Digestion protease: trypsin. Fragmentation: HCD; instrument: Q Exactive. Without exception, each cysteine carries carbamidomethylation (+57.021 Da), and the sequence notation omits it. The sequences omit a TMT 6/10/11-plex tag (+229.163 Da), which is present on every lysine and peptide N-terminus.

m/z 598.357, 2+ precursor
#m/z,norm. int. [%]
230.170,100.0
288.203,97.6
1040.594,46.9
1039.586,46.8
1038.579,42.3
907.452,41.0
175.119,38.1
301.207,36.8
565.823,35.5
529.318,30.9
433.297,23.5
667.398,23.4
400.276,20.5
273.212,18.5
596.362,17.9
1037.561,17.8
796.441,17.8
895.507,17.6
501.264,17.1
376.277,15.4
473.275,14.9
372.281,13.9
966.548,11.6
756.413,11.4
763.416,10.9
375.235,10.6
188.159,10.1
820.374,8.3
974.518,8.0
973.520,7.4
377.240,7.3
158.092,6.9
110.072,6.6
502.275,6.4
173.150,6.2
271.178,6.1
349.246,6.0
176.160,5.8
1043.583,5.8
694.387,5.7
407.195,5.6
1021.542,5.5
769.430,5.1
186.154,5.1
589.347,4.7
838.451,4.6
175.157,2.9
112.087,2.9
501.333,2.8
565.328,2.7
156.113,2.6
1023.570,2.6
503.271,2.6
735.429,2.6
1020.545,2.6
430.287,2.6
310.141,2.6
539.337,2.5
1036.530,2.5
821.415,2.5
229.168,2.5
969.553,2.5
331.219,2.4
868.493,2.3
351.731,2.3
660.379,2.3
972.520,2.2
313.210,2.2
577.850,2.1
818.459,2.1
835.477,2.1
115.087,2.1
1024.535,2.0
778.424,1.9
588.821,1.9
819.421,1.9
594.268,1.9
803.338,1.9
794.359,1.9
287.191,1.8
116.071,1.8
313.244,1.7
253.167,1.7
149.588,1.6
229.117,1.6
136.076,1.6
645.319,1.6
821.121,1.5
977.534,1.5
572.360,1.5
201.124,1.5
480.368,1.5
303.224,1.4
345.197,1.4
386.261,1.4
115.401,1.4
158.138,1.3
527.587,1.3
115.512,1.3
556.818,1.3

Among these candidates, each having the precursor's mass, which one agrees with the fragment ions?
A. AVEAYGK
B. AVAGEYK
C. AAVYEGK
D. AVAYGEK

Final answer: A, AVEAYGK.

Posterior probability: 99%
Fragment ions:
immonium Y	136.076
intact tag	230.170
a1	273.212
b1	301.207
a2	372.281
y1	376.277
b2	400.276
y2	433.297
b3	529.318
precursor-H2O++	589.347
y3	596.362
y4	667.398
a5	735.429
b5	763.416
y5-H2O	778.424
y5	796.441
y6	895.507